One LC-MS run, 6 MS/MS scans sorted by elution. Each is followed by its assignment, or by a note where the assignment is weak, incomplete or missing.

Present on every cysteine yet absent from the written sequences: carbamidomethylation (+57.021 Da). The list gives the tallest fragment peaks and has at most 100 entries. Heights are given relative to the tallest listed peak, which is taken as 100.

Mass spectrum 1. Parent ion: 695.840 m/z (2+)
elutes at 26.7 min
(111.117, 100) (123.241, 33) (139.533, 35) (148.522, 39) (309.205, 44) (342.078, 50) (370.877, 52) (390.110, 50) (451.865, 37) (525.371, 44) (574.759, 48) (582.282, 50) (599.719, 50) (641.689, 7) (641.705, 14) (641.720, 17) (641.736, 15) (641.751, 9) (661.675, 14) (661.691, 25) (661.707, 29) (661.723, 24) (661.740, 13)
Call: HPM[Oxidation]SIGLGDATLY (0.60)
Observed mass: 1389.665 Da
Peaks accounted for:
582.282 → b5

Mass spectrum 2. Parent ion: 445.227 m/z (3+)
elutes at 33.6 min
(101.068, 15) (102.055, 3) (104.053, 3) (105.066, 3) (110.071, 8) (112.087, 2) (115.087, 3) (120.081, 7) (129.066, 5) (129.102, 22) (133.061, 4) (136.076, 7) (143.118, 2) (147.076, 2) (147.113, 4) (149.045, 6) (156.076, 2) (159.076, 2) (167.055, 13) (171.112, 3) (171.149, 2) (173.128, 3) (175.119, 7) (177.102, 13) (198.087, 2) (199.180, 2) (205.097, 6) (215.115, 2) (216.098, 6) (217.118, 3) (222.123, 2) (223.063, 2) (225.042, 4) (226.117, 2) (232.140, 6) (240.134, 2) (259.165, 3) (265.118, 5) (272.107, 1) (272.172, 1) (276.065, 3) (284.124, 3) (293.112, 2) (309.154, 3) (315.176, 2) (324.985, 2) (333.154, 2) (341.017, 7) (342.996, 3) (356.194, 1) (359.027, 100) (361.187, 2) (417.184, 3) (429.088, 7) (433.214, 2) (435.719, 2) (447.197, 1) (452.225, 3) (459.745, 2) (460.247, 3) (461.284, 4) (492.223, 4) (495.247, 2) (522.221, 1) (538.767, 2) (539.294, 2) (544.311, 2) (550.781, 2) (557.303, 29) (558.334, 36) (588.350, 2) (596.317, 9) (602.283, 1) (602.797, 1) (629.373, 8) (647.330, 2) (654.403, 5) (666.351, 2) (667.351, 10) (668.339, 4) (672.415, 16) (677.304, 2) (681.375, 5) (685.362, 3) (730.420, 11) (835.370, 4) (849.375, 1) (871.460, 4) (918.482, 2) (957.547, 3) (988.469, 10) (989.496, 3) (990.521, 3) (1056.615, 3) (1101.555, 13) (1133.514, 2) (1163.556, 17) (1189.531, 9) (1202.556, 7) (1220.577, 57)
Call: LGSSVSSSAGQTPR (0.90)
Chemical formula: C53H92N18O22
Cleavages seen: 7 of 13
Observed mass: 1332.659 Da
Peaks accounted for:
112.087 → imm(R-NH3)
143.118 → a2
171.112 → b2
175.119 → y1
240.134 → b3-H2O
272.172 → y2
315.176 → y6^2
356.194 → y3-NH3
495.247 → y10^2
538.767 → y11^2
602.283 → y13-NH3^2
989.496 → y10
1163.556 → y12
1202.556 → y13-H2O
1220.577 → y13

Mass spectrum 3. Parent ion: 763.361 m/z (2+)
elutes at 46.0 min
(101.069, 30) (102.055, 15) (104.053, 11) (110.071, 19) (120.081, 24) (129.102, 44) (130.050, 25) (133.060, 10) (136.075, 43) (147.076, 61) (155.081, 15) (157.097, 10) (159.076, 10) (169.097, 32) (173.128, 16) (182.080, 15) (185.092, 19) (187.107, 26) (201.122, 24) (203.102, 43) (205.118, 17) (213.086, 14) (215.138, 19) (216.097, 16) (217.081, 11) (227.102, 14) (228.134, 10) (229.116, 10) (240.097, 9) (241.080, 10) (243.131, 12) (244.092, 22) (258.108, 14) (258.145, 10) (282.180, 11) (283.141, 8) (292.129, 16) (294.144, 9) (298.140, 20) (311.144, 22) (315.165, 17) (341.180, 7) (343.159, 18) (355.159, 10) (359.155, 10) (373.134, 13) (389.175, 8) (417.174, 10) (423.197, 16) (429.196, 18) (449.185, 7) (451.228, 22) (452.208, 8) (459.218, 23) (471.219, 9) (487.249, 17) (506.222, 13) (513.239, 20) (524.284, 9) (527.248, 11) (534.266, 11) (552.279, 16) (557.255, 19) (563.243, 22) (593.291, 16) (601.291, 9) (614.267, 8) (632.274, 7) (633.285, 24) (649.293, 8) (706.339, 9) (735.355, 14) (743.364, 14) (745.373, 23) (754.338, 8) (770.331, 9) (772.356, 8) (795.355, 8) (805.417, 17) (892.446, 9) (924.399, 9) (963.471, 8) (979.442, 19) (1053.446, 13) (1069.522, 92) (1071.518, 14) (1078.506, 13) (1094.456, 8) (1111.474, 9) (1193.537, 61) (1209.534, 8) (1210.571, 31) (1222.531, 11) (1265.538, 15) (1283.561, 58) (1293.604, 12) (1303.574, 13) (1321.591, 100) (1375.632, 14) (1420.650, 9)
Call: VDLSHPGVSADDQVS (0.99)
Chemical formula: C63H100N18O26
Cleavages seen: 10 of 14
Observed mass: 1524.707 Da
Peaks accounted for:
101.069 → imm(Q)
110.071 → imm(H)
187.107 → a2
205.118 → y2
258.145 → int(VSA)
315.165 → y3-H2O
341.180 → int(PGVS)
343.159 → int(DQV)
534.266 → b5-H2O
552.279 → b5
706.339 → b7
754.338 → precursor-H2O^2
805.417 → b8
892.446 → b9
963.471 → b10
1078.506 → b11
1094.456 → y11-NH3
1111.474 → y11
1193.537 → b12
1293.604 → y13-H2O
1303.574 → b13-H2O
1321.591 → b13
1420.650 → b14

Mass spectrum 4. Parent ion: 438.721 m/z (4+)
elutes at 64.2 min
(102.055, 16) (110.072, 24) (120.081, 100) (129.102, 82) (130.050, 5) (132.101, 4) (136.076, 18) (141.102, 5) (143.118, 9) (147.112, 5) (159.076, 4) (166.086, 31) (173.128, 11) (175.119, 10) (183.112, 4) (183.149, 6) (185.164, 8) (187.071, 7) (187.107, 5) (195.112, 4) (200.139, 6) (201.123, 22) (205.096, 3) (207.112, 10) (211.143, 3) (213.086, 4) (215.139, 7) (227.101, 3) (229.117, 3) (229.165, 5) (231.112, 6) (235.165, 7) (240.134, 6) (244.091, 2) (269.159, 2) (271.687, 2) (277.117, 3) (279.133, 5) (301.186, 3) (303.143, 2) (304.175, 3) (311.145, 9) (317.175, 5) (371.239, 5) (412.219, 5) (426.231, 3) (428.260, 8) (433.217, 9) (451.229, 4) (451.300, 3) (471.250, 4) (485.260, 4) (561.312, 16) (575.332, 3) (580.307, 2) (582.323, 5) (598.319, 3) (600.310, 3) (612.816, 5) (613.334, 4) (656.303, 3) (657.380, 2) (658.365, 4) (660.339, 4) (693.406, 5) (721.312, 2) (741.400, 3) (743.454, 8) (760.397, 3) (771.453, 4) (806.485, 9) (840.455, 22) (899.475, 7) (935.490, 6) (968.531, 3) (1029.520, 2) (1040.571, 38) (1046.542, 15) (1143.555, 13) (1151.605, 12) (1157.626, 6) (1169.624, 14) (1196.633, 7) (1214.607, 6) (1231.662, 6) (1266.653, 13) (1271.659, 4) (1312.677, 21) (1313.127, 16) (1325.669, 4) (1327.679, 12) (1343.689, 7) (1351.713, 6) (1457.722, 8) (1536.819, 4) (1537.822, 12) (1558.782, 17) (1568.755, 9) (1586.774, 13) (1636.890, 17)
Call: RFEKPLEEKGEGGEF (0.99)
Chemical formula: C78H118N20O26
Cleavages seen: 9 of 14
Observed mass: 1750.855 Da
Peaks accounted for:
102.055 → imm(E)
120.081 → imm(F)
166.086 → y1
244.091 → int(GEG)
277.117 → y2-H2O
304.175 → b2
433.217 → b3
561.312 → b4
658.365 → b5
743.454 → a6
771.453 → b6
1157.626 → b9
1196.633 → b10-H2O
1325.669 → b11-H2O
1343.689 → b11
1457.722 → b13
1558.782 → a14
1568.755 → b14-H2O
1586.774 → b14
Probable co-eluting peptide: IVGKKCAADLGLKRGY, charge 4, m/z 438.00; its peaks: y6 693.406, y7 806.485, y12 1351.713, y14 1536.819

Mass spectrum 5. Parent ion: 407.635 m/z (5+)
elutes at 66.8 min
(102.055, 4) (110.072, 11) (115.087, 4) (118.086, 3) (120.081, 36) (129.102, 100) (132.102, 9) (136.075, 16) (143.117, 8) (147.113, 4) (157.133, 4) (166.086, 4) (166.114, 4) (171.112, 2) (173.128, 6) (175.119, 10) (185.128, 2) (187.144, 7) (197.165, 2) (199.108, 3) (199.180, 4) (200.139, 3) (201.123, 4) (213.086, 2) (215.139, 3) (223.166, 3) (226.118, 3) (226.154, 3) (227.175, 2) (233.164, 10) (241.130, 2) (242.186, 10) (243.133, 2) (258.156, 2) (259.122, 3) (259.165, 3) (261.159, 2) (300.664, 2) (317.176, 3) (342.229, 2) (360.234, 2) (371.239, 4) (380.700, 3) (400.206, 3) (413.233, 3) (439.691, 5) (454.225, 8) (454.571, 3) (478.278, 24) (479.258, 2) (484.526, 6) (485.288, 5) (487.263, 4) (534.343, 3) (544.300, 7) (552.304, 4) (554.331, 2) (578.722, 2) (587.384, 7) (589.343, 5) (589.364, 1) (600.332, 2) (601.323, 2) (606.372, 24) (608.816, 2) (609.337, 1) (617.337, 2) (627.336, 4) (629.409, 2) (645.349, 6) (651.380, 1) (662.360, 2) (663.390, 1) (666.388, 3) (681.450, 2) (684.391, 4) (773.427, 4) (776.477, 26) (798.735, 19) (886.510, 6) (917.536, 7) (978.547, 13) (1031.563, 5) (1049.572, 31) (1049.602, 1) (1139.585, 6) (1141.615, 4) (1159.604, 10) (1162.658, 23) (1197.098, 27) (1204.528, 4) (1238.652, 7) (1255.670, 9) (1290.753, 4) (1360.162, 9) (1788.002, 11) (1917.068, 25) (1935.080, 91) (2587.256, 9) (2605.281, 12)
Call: VTRTQGTKIASDGLKGRVF (0.99)
Chemical formula: C88H152N28O27
Cleavages seen: 10 of 18
Observed mass: 2033.139 Da
Peaks accounted for:
120.081 → imm(F)
166.086 → y1
173.128 → a2
201.123 → b2
360.234 → y6^2
478.278 → y4
487.263 → int(TRTQ)
589.343 → y5-NH3
606.372 → y5
776.477 → y7
1031.563 → y10-H2O
1049.572 → y10
1162.658 → y11
1290.753 → y12
1917.068 → y18-H2O
1935.080 → y18

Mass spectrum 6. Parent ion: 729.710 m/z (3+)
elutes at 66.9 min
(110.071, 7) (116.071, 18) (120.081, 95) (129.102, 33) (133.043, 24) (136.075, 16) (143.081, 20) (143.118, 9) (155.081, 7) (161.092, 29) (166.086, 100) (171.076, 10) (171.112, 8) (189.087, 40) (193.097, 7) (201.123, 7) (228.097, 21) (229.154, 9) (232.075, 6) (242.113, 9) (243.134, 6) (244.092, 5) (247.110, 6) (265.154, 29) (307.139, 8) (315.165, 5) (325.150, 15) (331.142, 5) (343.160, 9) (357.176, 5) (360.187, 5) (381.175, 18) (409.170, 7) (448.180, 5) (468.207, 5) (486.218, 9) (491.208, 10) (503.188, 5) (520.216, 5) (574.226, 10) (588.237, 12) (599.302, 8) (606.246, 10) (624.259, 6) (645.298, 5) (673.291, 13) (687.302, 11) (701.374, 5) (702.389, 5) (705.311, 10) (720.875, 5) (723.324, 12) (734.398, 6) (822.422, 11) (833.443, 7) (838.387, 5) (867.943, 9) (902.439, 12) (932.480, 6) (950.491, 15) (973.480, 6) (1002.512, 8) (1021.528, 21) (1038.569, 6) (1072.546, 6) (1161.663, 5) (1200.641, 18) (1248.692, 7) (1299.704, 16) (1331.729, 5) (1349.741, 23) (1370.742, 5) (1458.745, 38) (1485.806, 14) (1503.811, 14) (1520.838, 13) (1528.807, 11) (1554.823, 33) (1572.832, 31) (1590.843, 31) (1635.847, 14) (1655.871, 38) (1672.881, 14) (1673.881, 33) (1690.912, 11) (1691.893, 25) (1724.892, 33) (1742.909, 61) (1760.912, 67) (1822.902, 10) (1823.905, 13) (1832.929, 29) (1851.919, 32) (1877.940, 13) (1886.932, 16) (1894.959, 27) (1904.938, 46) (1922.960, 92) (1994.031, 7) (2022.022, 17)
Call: STGYGSAVKVAKVTPGSTCAVF (0.99)
Chemical formula: C96H155N25O31S
Cleavages seen: 14 of 21
Observed mass: 2186.108 Da
Peaks accounted for:
120.081 → imm(F)
133.043 → imm(C(cam))
136.075 → imm(Y)
143.118 → int(AV-CO)
155.081 → int(PG)
161.092 → a2
166.086 → y1
171.076 → b2-H2O
171.112 → int(AV)
189.087 → b2
201.123 → int(VT)
228.097 → b3-H2O
232.075 → int(CA)
242.113 → int(PGS)
265.154 → y2
315.165 → int(GSAV)
331.142 → int(CAV)
343.160 → int(TPGS)
381.175 → a4
409.170 → b4
448.180 → b5-H2O
503.188 → int(PGSTC)
574.226 → int(PGSTCA)
606.246 → b7-H2O
624.259 → b7
705.311 → b8-H2O
723.324 → b8
932.480 → b10-H2O
950.491 → b10
1002.512 → b21-H2O^2
1021.528 → b11
1248.692 → b13
1331.729 → b14-H2O
1349.741 → b14
1485.806 → b16-H2O
1503.811 → b16
1572.832 → b17-H2O
1590.843 → b17
1673.881 → b18-H2O
1691.893 → b18
1851.919 → b19
1894.959 → a20
1904.938 → b20-H2O
1922.960 → b20
1994.031 → a21
2022.022 → b21

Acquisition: Species: Mus musculus. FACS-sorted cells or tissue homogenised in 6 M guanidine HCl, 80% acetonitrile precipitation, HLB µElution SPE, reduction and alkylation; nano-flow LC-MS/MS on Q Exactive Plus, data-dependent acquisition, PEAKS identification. The analysis was done without digesting the sample with a protease.